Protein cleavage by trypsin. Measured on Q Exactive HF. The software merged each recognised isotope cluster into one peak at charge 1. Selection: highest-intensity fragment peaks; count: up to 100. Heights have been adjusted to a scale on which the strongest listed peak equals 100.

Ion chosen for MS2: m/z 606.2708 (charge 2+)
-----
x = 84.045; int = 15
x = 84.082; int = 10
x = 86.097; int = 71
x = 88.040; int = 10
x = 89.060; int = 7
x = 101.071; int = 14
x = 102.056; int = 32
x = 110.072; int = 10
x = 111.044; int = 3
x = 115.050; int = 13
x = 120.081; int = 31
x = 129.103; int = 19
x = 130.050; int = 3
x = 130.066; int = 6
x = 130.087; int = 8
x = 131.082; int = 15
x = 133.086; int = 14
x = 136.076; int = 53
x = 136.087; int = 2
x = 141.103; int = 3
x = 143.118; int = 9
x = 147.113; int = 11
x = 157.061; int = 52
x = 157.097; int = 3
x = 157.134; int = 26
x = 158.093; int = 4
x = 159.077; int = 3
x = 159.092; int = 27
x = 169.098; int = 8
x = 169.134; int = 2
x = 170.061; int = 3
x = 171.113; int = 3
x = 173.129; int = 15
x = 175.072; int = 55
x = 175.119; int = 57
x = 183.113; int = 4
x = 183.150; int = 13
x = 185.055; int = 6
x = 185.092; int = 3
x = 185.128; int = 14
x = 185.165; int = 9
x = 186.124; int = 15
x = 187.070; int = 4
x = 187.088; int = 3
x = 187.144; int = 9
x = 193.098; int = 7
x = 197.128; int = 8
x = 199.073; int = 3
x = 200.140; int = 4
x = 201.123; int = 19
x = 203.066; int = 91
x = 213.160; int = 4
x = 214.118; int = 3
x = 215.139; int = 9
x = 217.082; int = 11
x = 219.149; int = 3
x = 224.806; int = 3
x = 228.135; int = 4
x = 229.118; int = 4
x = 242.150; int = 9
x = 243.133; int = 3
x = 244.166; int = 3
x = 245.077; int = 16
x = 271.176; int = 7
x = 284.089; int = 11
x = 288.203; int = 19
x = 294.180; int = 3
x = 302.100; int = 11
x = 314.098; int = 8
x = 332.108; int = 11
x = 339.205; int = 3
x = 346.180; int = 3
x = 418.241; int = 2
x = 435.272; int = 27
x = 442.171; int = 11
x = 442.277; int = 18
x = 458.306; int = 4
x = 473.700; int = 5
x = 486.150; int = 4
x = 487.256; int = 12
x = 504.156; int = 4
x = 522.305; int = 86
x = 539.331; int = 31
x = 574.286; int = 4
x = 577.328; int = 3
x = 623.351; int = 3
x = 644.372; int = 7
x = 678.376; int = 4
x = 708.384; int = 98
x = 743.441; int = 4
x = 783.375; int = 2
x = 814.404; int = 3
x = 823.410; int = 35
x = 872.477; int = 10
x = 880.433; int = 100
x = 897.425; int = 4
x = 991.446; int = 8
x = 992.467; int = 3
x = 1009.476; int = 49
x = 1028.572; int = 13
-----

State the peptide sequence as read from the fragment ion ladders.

The neutral mass is 1210.527 Da for the 2+ precursor at m/z 606.2708.

y series, read from the C-terminus, beginning at water plus a proton (19.018):
y1 175.119: +156.101 = R
y2 288.203: +113.084 = L/I
y3 435.272: +147.069 = F
y4 522.305: +87.033 = S
y5 708.384: +186.079 = W
y6 823.410: +115.026 = D
y7 880.433: +57.023 = G
y8 1009.476: +129.043 = E
From the last y ion up to MH+: 202.06 = a gap that fits A + M, or D + S (order open)

In the b series, reading runs from the N-terminus and begins at a proton (1.007):
b2 203.066: +202.059 = a gap that fits A + M, or D + S (order open)
b3 332.108: +129.042 = E
b5 504.156: +172.048 = a gap that fits D + G (order open)

Putting the steps together: [gap 202.059]EGDWSFLR. This is not a full sequence. Mass does not tell L from I, so L stands for either.

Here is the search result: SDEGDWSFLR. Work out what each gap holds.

The gap of 202.059 is SD, calculated 202.059.
The whole peptide comes to 1210.525 Da, against 1210.527 measured.

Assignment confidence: confident, 99%
Matched peaks: 175.119 is y(1) +R, 288.203 is y(2) +L, 435.272 is y(3) +F, 522.305 is y(4) +S, 708.384 is y(5) +W, 823.410 is y(6) +D, 880.433 is y(7) +G, 1009.476 is y(8) +E, 203.066 is b(2) +SD, 332.108 is b(3) +E, 504.156 is b(5) +GD, 158.093 is y(1)-NH3, 271.176 is y(2)-NH3, 418.241 is y(3)-NH3, 346.180 is y(5)-NH3++, 185.055 is b(2)-H2O, 314.098 is b(3)-H2O, 486.150 is b(5)-H2O, 175.072 is a(2), 159.077 is internal EG-CO, 187.070 is internal EG, 217.082 is internal DE-CO, 245.077 is internal DE, 284.089 is internal DEG-H2O, 302.100 is internal DEG, 84.045 is immonium E-H2O, 86.097 is immonium L/I, 88.040 is immonium D, 102.056 is immonium E, 120.081 is immonium F, 159.092 is immonium W